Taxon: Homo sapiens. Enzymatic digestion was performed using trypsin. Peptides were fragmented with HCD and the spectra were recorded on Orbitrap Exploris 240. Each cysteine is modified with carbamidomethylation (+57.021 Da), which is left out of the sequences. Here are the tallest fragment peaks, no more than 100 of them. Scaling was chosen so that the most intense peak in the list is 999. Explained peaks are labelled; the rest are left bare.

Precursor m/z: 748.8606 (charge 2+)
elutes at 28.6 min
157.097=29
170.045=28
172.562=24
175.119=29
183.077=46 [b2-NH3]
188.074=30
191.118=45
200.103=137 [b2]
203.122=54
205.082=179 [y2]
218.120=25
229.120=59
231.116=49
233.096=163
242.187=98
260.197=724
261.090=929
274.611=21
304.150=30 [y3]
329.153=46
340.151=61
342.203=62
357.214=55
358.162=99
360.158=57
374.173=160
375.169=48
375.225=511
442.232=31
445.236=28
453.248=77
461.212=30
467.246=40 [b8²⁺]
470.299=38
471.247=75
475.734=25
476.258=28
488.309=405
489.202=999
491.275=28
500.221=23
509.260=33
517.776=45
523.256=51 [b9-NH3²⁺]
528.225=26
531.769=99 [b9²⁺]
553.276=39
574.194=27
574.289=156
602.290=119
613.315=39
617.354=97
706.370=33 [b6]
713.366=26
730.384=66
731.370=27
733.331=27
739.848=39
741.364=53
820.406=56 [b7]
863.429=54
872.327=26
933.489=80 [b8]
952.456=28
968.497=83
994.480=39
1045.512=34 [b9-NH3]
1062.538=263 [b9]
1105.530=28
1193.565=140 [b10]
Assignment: AQLQQHNLEMVGE (almost certain)
Chemical formula: C62H101N19O22S; Precursor mass error: -1.5 ppm; Share of listed intensity explained: 16%; Bond coverage: 7 of 12; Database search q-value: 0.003; Cleavage: one end was not made by the enzyme; Stretches of unproven order: A1-Q2, L3-H6, G12-E13